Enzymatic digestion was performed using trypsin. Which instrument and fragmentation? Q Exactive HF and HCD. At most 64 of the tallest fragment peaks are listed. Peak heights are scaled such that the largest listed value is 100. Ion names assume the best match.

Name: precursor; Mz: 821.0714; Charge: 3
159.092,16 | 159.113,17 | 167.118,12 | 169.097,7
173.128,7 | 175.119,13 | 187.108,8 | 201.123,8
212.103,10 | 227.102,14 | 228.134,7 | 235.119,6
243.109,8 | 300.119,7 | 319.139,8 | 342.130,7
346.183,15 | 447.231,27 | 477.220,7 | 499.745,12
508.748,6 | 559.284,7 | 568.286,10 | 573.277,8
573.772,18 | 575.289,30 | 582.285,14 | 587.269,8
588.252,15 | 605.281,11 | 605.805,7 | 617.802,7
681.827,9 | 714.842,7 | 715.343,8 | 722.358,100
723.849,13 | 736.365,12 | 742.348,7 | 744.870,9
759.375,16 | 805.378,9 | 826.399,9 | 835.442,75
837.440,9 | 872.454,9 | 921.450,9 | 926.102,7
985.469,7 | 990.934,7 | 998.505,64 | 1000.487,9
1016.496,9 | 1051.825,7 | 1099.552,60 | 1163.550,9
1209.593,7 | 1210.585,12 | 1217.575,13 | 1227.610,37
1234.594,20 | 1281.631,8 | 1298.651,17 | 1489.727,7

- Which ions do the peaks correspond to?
  175.12 is y1+, 346.18 is y3+, 447.23 is y4+, 575.29 is y5+, 722.36 is y6+, 835.44 is y7+, 998.51 is y8+, 1099.55 is y9+, 1227.61 is y10+, 1298.65 is y11+, 243.11 is b2+, 477.22 is b4+, 605.28 is b5+, 1016.50 is b9+, 508.75 is b9++, 1163.55 is b10+, 582.29 is b10++, 1234.59 is b11+, 617.80 is b11++, 681.83 is b12++, 1209.59 is y10-H2O+, 1210.59 is y10-NH3+, 1281.63 is y11-NH3+, 714.84 is y12-NH3++, 587.27 is b5-H2O+, 588.25 is b5-NH3+, 499.75 is b9-H2O++, 573.28 is b10-H2O++, 573.77 is b10-NH3++, 1217.58 is b11-NH3+, 805.38 is b14-NH3++, 173.13 is int LS-CO, 201.12 is int LS, 212.10 is int NP, 235.12 is int PH, 559.28 is int PLSNF, 715.34 is y12-NH3++ isotope

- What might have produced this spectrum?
  #1 QNPHQPLSNFAQTYLFQTGNR, probability 0.99

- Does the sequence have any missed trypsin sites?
  No site was missed.

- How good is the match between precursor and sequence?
  Theory gives m/z 821.0718; the error is then -0.4 ppm.

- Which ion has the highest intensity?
  m/z 722.358 is assigned as y6+, that is, the last 6 residues (FQTGNR), charge 1+.

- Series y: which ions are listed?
  y1, y3, y4, y5, y6, y7, y8, y9, y10 and y11.